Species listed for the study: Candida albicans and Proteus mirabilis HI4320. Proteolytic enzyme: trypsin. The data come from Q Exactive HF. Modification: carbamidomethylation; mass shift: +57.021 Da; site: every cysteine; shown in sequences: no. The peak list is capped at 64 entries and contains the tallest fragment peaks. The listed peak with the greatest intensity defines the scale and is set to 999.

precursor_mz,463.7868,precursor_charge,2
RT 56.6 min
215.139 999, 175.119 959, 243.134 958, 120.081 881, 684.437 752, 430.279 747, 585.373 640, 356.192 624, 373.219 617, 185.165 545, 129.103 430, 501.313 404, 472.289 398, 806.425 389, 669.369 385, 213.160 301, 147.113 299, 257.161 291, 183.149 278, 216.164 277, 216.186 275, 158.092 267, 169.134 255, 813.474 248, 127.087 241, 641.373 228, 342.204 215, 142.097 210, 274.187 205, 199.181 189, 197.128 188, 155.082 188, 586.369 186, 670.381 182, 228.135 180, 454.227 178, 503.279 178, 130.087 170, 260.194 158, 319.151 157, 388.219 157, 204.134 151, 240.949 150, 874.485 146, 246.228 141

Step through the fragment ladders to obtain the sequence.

Given a precursor m/z of 463.7868 and a charge of 2+, the neutral mass equals 925.559 Da.

With water plus a proton (19.018) as the starting point, the y ladder from the C-terminus reads:
y1 175.119: +156.101 = R
y3 373.219: +198.100 = a gap that could be P + T
y4 472.289: +99.070 = V
y5 585.373: +113.084 = L/I
y6 684.437: +99.064 = V
y7 813.474: +129.037 = E
Taking the last y ion from MH+ leaves 113.09 = L/I

b series read N-terminus first; origin at a proton (1.007):
b2 243.134: +242.127 = a gap that could be E + L/I, or K + N
b3 342.204: +99.070 = V

Putting the steps together: LEVLV<198.100>R. This is not a full sequence. L stands for leucine or isoleucine, which have the same mass.

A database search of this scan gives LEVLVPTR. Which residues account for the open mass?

PT accounts for the 198.100 gap (calc. 198.100).
The whole peptide comes to 925.560 Da, against 925.559 measured.

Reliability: confident
Explained peaks:
215.14	a2
175.12	y1
243.13	b2
684.44	y6
585.37	y5
356.19	y3-NH3
373.22	y3
185.17	int. VL-CO
472.29	y4
213.16	int. VL
158.09	y1-NH3
169.13	int. VP-CO
813.47	y7
342.20	b3
197.13	int. VP
228.14	y4-NH3++
Likely co-fragmented peptide: RPNISTHLLGSTAAGVVR, 4+, precursor 463.02. Ions: y2 274.19, y4 430.28, y5 501.31, b6 669.37, b7 806.43